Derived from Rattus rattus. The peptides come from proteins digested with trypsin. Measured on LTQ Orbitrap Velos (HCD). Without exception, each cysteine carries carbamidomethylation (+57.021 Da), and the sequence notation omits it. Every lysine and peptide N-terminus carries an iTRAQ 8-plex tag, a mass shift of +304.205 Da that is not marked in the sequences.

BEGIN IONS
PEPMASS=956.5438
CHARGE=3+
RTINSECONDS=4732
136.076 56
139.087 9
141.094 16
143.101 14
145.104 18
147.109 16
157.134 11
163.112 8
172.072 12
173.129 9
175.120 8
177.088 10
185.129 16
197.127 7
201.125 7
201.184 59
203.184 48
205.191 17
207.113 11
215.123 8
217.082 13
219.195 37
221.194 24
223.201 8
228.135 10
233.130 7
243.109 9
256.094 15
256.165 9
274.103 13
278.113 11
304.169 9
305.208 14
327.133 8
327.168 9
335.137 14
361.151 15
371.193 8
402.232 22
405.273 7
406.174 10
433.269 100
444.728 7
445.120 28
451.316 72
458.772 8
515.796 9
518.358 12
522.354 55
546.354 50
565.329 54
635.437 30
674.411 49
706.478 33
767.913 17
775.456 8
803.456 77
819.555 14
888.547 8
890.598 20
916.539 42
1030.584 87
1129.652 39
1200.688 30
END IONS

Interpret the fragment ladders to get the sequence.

At charge 3+, a precursor m/z of 956.5438 gives a neutral mass of 2866.610 Da.

Series: y; read from: C-terminus; start: water plus a proton (19.018):
y1 451.316: +432.298 = K(+304.21)
y2 522.354: +71.038 = A
y3 635.437: +113.083 = L/I
y4 706.478: +71.041 = A
y5 819.555: +113.077 = L/I
y6 890.598: +71.043 = A
Step from the final y ion to the whole peptide (MH+): 1977.02 = a gap of unknown composition

b series, reading in from the N-terminus, initial value a proton (1.007):
b1 433.269: +432.262 = Q with the terminal +304.21
b2 546.354: +113.085 = L/I
b3 674.411: +128.057 = Q
b4 803.456: +129.045 = E
b5 916.539: +113.083 = L/I
b6 1030.584: +114.045 = N
b7 1129.652: +99.068 = V
b8 1200.688: +71.036 = A

Joining the ladders at b 1200.688 and y 890.598: 777.34 = a gap of unknown composition

That gives QLQELNVA(777.34 Da)ALALAK; these steps do not settle the rest. Read L as L or I.

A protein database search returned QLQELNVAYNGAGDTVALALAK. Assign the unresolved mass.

YNGAGDTV accounts for the 777.34 gap (calc. 777.329).
The peptide's calculated mass is 2866.601 Da.

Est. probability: 99%
Ions assigned: b1+ at 433.269; b6+ at 1030.584; b4+ at 803.456; y1+ at 451.316; imm. Y at 136.076; y2+ at 522.354; b2+ at 546.354; b3+ at 674.411; b5+ at 916.539; b7+ at 1129.652; y4+ at 706.478; b8+ at 1200.688; y3+ at 635.437; y6+ at 890.598; int AL at 185.129; int GDT-H2O at 256.094; y5+ at 819.555; int YNG at 335.137; cleaved tag at 305.208; int DT at 217.082; int GDT at 274.103; int NG at 172.072; a2+ at 518.358; int AL-CO at 157.134; int YN at 278.113; int AYNG at 406.174; int LN at 228.135; int TV-CO at 173.129; int ALA at 256.165; int NGA at 243.109; a4+ at 775.456; int LQE at 371.193; a5+ at 888.547; a1+ at 405.273; int TV at 201.125